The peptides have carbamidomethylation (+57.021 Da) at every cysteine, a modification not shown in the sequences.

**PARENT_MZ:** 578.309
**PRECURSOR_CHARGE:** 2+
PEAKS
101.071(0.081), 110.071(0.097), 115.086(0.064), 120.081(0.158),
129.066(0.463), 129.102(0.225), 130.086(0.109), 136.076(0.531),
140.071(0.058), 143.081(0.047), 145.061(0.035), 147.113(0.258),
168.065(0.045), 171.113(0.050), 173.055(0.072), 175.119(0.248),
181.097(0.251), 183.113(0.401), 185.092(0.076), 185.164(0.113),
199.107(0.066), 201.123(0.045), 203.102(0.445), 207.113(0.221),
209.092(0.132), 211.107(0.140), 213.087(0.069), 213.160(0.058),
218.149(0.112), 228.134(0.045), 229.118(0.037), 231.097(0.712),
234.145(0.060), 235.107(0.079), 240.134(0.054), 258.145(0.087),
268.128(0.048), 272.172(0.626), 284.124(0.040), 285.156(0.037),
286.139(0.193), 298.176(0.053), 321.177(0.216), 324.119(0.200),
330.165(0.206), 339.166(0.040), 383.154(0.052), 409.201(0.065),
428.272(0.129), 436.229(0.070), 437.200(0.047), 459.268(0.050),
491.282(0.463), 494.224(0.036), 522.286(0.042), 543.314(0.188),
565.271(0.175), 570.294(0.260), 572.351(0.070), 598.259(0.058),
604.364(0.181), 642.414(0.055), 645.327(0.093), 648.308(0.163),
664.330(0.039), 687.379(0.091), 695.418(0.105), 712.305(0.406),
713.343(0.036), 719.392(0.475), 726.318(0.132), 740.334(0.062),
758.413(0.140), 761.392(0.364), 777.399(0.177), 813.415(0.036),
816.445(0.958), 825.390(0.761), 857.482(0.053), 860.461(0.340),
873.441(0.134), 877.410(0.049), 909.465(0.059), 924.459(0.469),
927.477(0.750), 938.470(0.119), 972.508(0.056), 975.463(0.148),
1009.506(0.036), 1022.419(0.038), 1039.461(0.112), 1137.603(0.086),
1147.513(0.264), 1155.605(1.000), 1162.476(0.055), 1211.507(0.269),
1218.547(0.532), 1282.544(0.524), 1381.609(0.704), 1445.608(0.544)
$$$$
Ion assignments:
147.11	y1
218.15	y2
695.42	y6
213.09	b2
598.26	b5
726.32	b6
825.39	b7
938.47	b8
1009.51	b9
129.10	y1-H2O
130.09	y1-NH3
201.12	y2-NH3
185.09	a2
1155.61	precursor
101.07	Q immonium
110.07	H immonium
120.08	F immonium
Proposed peptide: (pyro)-QTFTHQVLAK
Match probability: 0.90
Other possibilities: n/a
Modifications: cyclisation to pyroglutamate on the N-terminus; Elemental formula: C53H82N14O15; Calculated mass: 1154.6084 Da; Bond coverage: 7 of 9; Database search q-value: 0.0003; Order not shown by the fragments: Q1-T2, F3-T4

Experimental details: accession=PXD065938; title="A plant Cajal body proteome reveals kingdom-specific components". Sample from Nicotiana benthamiana. Conditions of this sample: material: leaf nuclear fractions and isolated Cajal bodies; extract: fluorescence-activated sorted nuclei and particles, crosslink reversed; method: label-free, Orbitrap Exploris 480, top20 HCD; pooled peak list. Proteins were cut into peptides with trypsin. Processing: isotope clusters collapsed and converted to charge 1; other peaks left as measured.